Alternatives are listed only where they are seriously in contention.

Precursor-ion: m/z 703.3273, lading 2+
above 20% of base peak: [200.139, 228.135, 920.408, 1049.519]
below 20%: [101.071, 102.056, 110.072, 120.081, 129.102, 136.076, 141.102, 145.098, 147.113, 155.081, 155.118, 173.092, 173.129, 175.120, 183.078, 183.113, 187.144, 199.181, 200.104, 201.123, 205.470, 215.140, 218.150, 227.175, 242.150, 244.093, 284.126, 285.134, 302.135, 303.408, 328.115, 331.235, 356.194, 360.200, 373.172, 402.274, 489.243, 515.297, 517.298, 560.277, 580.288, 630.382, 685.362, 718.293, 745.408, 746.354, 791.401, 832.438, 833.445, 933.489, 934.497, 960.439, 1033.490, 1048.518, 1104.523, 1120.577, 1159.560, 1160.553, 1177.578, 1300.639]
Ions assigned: y1 +R (175.120), y3 +GQ (360.200), y4 +E (489.243), y5 +A (560.277), y6 +W (746.354), y7 +C[+71.0371] (920.408), y8 +L (1033.490), y9 +A (1104.523), b2 +AT (173.092), b3 +E (302.135), b4 +A (373.172), b2-18 (155.081), b3-18 (284.126), a2 (145.098), Q immonium (101.071), E immonium (102.056)
Top hit: ATEALC[+71.0371]WAEGQR (confidence 90%)
Mods: propionamide on C6 | Formula: C59H92N18O20S | Monoisotopic mass: 1404.6456 Da | Bond coverage: 9 of 11 | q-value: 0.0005

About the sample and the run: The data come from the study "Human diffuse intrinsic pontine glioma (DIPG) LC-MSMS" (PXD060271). The sample was prepared from Homo sapiens. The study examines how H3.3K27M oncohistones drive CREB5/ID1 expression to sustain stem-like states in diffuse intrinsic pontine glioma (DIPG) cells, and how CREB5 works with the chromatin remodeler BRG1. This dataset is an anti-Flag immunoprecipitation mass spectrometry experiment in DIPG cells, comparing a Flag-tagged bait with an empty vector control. Experimental condition: material: cells; extract: anti-Flag immunoprecipitation. The peptides result from digestion with trypsin. These are HCD spectra acquired on Q Exactive HF.